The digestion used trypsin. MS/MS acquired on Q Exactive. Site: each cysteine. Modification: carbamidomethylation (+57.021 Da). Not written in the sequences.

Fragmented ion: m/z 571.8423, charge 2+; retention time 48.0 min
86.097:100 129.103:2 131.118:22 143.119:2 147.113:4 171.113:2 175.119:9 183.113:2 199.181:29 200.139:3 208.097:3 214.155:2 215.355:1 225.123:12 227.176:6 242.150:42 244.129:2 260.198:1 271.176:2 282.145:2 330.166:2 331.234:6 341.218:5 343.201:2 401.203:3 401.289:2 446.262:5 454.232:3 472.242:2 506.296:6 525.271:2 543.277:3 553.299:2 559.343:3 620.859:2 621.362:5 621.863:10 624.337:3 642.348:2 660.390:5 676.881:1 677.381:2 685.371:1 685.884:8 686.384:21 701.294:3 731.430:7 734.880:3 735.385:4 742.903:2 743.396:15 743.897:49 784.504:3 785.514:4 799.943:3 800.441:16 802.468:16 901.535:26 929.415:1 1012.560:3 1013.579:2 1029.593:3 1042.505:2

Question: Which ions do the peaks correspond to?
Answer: y1 +K 147.113, y2 +L 260.198, y3 +A 331.234, y4 +D 446.262, y5 +L 559.343, y6 +T 660.390, y7 +A 731.430, y8 +A 802.468, y9 +V 901.535, y10 +Q 1029.593, b2 +IQ 242.150, b3 +V 341.218, y1-H2O 129.103, y10-NH3 1012.560, y10-H2O^2 506.296, b2-NH3 225.123, a2 214.155, int VA-CO 143.119, int VA 171.113, int AAT 244.129, int TLD 330.166, int ATLD 401.203, imm(L/I) 86.097

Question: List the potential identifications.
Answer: IQVAATLDALK
Confidence: 0.99

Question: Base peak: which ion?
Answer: The ion imm(L/I) gives the peak at m/z 86.097; it corresponds to the immonium ion of leucine or isoleucine.

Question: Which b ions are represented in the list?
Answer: b2 and b3.